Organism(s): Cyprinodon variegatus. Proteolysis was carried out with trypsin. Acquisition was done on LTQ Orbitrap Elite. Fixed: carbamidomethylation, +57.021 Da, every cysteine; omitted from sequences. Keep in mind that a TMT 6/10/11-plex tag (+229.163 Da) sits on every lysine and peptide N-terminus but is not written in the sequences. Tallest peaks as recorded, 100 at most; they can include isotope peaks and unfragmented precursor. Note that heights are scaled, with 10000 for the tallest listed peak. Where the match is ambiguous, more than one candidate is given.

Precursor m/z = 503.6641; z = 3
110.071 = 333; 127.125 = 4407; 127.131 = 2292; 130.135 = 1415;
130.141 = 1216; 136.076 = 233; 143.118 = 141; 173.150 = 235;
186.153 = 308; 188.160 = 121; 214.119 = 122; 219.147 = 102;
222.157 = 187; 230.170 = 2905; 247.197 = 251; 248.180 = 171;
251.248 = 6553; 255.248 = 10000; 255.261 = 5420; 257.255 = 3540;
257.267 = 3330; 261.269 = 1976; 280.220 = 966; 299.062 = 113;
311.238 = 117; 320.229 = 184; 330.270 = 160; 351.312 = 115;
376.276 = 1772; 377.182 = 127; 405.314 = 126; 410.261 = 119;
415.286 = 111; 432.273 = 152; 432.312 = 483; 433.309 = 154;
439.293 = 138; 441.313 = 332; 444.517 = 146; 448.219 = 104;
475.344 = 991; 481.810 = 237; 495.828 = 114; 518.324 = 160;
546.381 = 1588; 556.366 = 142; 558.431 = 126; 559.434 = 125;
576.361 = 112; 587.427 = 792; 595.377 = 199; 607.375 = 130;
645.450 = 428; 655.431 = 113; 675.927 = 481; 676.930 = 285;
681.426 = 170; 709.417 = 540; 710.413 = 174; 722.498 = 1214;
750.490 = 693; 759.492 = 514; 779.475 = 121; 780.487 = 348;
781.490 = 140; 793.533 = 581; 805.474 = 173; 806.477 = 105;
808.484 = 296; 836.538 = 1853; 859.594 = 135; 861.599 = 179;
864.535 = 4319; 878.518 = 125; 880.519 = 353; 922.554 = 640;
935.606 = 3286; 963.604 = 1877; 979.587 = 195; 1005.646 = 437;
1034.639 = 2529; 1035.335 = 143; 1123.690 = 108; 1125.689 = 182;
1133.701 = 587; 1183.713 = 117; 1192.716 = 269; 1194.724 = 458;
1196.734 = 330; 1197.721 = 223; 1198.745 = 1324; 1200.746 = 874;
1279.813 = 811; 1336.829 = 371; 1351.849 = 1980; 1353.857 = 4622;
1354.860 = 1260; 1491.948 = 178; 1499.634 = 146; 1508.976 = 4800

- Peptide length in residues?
  Residue count: 7.

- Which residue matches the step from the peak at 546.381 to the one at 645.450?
  Peak-to-peak difference 99.069; matches valine (V), residue mass 99.068.

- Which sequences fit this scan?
  KYNVAVK (very strong)

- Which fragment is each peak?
  127.13: reporter ion, 127.13: reporter ion, 130.14: reporter ion, 130.14: reporter ion, 136.08: immonium Y, 230.17: tag ion, 376.28: y1, 377.18: internal-YNV, 448.22: internal-YNVA, 475.34: y2, 546.38: y3, 587.43: b1, 645.45: y4, 722.50: a2, 750.49: b2, 759.49: y5, 836.54: a3, 864.54: b3, 922.55: y6, 935.61: a4, 963.60: b4, 1034.64: b5, 1133.70: b6, 1508.98: prec

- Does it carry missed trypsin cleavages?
  Number missed: 1, directly after K1.

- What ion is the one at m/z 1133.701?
  The ion observed at m/z 1133.701 is b6. It represents the first 6 residues (KYNVAV), charge 1+.

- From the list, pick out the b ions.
  b1, b2, b3, b4, b5 and b6.

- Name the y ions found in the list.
  y1, y2, y3, y4, y5 and y6.